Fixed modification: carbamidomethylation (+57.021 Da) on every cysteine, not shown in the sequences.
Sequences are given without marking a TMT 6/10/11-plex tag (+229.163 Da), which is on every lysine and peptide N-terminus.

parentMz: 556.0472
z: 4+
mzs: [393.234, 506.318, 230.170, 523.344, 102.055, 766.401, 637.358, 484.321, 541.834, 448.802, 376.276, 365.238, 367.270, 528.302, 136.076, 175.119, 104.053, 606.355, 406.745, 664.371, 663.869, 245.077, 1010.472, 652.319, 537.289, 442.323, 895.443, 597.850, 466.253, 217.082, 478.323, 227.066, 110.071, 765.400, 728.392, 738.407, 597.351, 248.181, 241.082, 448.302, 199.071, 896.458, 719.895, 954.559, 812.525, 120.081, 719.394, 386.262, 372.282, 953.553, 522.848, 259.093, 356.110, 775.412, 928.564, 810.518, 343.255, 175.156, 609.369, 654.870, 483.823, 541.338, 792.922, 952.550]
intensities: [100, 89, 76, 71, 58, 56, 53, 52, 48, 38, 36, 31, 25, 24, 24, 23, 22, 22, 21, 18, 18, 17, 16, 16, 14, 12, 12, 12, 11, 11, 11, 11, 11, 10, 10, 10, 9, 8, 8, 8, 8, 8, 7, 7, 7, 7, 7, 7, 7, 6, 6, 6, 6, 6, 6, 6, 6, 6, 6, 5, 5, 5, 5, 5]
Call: YLMEEDEDAYKK
Confidence in the match: very high, 99%
Molecular formula: C91[13C]12H160N17[15N]3O31S; Calculated monoisotopic mass: 2220.1593 Da; Explained intensity: 71%; Backbone bonds with an ion: 11 of 11; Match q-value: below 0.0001; Precursor neutral mass: 2220.160 Da; Residues whose order the peaks leave open: none
Assigned peaks:
- b1, 393.234
- b2, 506.318
- tag ion, 230.170
- imm. E, 102.055
- b4, 766.401
- b3, 637.358
- y4^2, 484.321
- y5^2, 541.834
- y3^2, 448.802
- y1, 376.276
- a1, 365.238
- y2^2, 367.270
- imm. Y, 136.076
- imm. M, 104.053
- y6^2, 606.355
- y7^2+i, 664.371
- y7^2, 663.869
- ED internal, 245.077
- b6, 1010.472
- b5, 895.443
- y6-H2O^2+i, 597.850
- ED-CO internal, 217.082
- a2, 478.323
- ED-H2O internal, 227.066
- y8^2, 728.392
- a4, 738.407
- y6-H2O^2, 597.351
- EE-H2O internal, 241.082
- EE internal, 259.093
- a3, 609.369
- y7-H2O^2, 654.870

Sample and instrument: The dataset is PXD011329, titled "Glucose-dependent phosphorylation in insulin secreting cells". Organism: Rattus norvegicus. Cleaved with trypsin. The instrument used was LTQ Orbitrap Elite.